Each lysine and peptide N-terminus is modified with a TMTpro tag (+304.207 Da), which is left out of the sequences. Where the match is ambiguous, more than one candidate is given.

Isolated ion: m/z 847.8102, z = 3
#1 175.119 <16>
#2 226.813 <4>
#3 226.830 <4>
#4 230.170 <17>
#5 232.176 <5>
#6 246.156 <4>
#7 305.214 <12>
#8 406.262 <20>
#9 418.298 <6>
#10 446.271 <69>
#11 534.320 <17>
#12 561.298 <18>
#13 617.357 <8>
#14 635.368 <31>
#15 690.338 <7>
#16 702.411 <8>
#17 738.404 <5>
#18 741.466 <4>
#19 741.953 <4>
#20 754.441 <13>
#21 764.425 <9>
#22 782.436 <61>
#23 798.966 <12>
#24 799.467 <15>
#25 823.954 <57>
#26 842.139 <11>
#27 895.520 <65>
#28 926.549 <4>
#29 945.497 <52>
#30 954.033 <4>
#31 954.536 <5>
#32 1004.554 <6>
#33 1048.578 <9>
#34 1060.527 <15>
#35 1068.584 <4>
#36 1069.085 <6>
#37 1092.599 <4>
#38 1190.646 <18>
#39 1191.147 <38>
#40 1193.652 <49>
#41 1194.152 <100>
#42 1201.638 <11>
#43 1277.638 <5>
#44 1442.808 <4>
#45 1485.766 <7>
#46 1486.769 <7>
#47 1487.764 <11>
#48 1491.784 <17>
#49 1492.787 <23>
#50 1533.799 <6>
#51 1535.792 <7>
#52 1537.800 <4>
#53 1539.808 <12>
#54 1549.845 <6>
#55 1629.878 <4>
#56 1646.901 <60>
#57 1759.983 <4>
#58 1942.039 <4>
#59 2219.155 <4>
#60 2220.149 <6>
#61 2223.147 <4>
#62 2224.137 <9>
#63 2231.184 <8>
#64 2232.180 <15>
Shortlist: {"TQTFIPGKDAALEDSIAR": "99%"}
Formula: C100[13C]14H187N25[15N]4O35
Precursor error: -0.3 ppm
Matched intensity: 60%
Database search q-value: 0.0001
Neutral mass: 2540.409 Da
Fragment matches: {"446.271": "y4", "895.520": "b5", "782.436": "b4", "1646.901": "y13", "823.954": "y13++", "945.497": "y9", "635.368": "b3", "406.262": "b1", "561.298": "y5", "534.320": "b2", "175.119": "y1", "799.467": "b9++ isotope", "1060.527": "y10", "754.441": "a4", "798.966": "b9++", "305.214": "intact tag", "842.139": "parent-NH3+++", "764.425": "b4-H2O", "1048.578": "b14++", "702.411": "int(PGKD)", "617.357": "b3-H2O", "690.338": "y6", "1549.845": "y12", "1069.085": "y17++ isotope", "1004.554": "y16++", "954.536": "y15++ isotope", "738.404": "y11-NH3++", "1759.983": "y14", "246.156": "y2", "1629.878": "y13-NH3", "926.549": "b12++", "1068.584": "y17++", "954.033": "y15++"}

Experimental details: Cleaved with trypsin. Note that the instrument was Orbitrap Fusion Lumos.